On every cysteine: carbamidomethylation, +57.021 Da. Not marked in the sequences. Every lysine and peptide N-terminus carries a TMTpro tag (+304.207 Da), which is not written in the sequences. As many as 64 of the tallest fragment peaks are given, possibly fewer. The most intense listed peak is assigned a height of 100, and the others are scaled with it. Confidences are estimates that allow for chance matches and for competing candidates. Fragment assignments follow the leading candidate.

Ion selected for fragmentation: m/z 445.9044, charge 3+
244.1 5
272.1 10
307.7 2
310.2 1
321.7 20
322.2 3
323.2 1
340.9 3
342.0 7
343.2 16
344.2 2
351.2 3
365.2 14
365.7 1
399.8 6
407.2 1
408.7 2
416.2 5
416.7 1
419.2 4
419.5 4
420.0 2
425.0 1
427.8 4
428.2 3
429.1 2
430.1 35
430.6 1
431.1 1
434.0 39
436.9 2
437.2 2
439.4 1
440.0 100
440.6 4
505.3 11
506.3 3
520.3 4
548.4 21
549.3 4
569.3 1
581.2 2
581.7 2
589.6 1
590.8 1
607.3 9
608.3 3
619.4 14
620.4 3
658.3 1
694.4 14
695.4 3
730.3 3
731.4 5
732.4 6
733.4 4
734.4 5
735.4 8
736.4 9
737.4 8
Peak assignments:
272.1: y7-H2O³⁺ or y7-NH3³⁺
321.7: b3²⁺
322.2: y2
365.2: b4²⁺
408.7: b5²⁺
416.2: y7²⁺
419.2: y3
440.0: parent-H2O³⁺
505.3: b2
506.3: b2 M+1
520.3: y4
607.3: y5
608.3: y5 M+1
694.4: y6
695.4: y6 M+1
Likeliest peptide: AEHSSTPFR
Certainty: near certain, 99%
Lower-ranked matches: none in contention
PTMs: only the fixed ones
Backbone bonds with an ion: 6 of 8
Order taken from the database: A1-E2, F8-R9

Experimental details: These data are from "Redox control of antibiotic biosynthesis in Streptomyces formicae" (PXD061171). This one is from Streptomyces formicae. Peptides were generated by digestion with trypsin. Setup: Orbitrap Eclipse, CID. Fragment masses are of low resolution, good to about 0.5 m/z.